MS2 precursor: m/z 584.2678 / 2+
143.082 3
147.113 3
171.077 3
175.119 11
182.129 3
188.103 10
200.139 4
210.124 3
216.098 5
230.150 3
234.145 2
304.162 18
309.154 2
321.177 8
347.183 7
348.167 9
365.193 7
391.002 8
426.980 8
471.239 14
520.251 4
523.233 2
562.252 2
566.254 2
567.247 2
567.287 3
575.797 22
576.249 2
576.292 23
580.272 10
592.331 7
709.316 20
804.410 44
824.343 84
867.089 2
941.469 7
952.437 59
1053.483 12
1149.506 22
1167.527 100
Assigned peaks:
m/z 175.119: y1 +R
m/z 304.162: y2 +E
m/z 580.272: y4 +FE
m/z 709.316: y5 +E
m/z 824.343: y6 +D
m/z 952.437: y7 +K
m/z 1053.483: y8 +T
m/z 216.098: b2 +NT
m/z 188.103: a2
m/z 1167.527: p
m/z 230.150: TK internal
Candidate sequences: {"NTKDEFEER": 0.99}
PTMs: none; Monoisotopic mass: 1166.5204 Da; Intensity explained: 59%; Bonds covered: 7 of 8; Organism: Mus musculus; Neutral mass: 1166.521 Da; Stretches of unproven order: F6-E7

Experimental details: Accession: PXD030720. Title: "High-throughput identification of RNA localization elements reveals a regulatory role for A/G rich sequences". The specimen is from Mus musculus. Conditions of this sample: material: RNA pull-down eluate from differentiated neuronal cell lysate; extract: desthiobiotinylated RNA affinity purification. Digested with trypsin. The data come from Q Exactive HF. Charge deconvolution was applied to those fragments whose charge was readable.